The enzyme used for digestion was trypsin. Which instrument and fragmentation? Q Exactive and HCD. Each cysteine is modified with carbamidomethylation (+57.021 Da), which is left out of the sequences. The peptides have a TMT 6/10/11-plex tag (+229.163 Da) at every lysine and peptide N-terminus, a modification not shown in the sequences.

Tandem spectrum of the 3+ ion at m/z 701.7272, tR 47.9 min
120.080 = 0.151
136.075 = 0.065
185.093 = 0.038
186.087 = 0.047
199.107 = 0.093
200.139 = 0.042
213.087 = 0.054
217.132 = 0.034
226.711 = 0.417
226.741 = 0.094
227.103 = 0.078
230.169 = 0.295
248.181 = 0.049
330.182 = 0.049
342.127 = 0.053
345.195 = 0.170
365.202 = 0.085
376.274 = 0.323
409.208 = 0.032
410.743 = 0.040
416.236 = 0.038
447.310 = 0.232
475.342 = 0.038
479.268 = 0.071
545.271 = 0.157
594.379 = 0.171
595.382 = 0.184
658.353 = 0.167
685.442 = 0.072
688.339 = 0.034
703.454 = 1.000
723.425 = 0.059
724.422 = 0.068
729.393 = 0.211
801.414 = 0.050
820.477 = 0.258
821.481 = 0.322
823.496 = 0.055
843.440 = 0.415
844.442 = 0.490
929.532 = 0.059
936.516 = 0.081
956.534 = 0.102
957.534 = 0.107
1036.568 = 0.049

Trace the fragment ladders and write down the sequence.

The precursor appears at m/z 701.7272 with charge 3+; its neutral mass is 2102.160 Da.

Take water plus a proton (19.018) as the start and read the y series from the C-terminus:
y1 376.274: +357.256 = K(+229.16)
y2 447.310: +71.036 = A
y3 594.379: +147.069 = F
y4 723.425: +129.046 = E
y5 820.477: +97.052 = P
From the last y ion to the intact peptide (MH+): 1282.69 = a stretch of undetermined residues

For the b series, read from the N-terminus and start from a proton (1.007):
b1 345.195: +344.188 = perhaps D, after taking off the terminal +229.16
b2 416.236: +71.041 = A
b3 545.271: +129.035 = E
b4 658.353: +113.082 = L/I
b5 729.393: +71.040 = A
b6 843.440: +114.047 = N
b7 956.534: +113.094 = L/I

Given the precursor mass, the b ion at 956.534 and the y ion at 820.477 break bonds that are 327.16 apart: a stretch of undetermined residues

These steps get as far as <344.188>AELANL<327.16>PEFAK, leaving the gaps open. Mass does not tell L from I, so L stands for either.

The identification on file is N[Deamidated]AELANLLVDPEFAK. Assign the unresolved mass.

344.188: [TMT6plex]-N[Deamidated], 344.190 by calculation
327.16: LVD, 327.179 by calculation
Peptide mass: 2102.167 Da (calculated).

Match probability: 0.99
Explained peaks:
- b(6), 843.440
- y(1), 376.274
- intact tag, 230.169
- y(5), 820.477
- y(2), 447.310
- b(5), 729.393
- y(3), 594.379
- b(1), 345.195
- b(4), 658.353
- b(3), 545.271
- F immonium, 120.080
- b(7) iso1, 957.534
- b(7), 956.534
- y(4), 723.425
- int. DPE, 342.127
- y(5)++, 410.743
- b(2), 416.236